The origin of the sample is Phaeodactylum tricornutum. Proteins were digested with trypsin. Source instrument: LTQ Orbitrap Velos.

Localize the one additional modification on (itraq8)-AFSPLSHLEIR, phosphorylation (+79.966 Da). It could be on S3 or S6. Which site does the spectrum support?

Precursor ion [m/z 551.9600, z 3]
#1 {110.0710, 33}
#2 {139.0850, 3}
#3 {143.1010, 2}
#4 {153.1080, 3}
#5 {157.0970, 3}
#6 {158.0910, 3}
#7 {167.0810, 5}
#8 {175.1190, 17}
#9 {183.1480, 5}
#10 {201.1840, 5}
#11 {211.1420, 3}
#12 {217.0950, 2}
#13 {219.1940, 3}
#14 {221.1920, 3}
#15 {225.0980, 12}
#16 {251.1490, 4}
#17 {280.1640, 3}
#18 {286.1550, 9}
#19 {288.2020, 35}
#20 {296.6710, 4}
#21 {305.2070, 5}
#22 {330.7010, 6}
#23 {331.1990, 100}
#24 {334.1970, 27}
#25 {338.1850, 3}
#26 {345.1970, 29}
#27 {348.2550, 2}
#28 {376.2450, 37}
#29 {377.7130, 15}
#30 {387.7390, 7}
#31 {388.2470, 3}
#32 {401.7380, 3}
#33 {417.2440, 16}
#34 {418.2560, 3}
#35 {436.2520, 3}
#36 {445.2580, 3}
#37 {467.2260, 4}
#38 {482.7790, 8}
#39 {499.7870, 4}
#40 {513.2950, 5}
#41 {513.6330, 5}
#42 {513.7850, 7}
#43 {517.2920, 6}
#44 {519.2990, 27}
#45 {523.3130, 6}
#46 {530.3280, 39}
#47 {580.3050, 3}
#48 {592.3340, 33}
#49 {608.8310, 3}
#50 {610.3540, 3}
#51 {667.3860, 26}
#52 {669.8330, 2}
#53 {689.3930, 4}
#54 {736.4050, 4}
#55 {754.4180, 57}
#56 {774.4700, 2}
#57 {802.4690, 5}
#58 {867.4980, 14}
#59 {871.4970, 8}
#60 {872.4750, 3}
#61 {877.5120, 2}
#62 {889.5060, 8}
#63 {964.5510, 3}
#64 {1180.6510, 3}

It is S3, and not S6, that fits y(6)++ at 377.7130, y(6) at 754.4180 and y(7) at 867.4980. Modification site S3, peptide (itraq8)-AFS(ph)PLSHLEIR.

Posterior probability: 99%
Fragment assignments:
754.42 y(6)
530.33 y(4)
376.25 b(1)
288.20 y(2)
110.07 imm H
592.33 b(3)-H3PO4
519.30 p-H3PO4+++
334.20 y(5)++
667.39 y(5)
175.12 y(1)
417.24 y(3)
377.71 y(6)++
867.50 y(7)
225.10 int SH
889.51 b(6)-H3PO4
482.78 y(8)++
513.79 b(7)-H3PO4++
517.29 y(9)-H3PO4++
523.31 b(2)
183.15 int PL-CO
802.47 b(5)-H3PO4
689.39 b(4)-H3PO4
736.41 y(6)-H2O
251.15 int HL
467.23 int SHLE
964.55 y(8)
1180.65 y(10)-H3PO4
211.14 int PL
158.09 y(1)-NH3
348.26 a(1)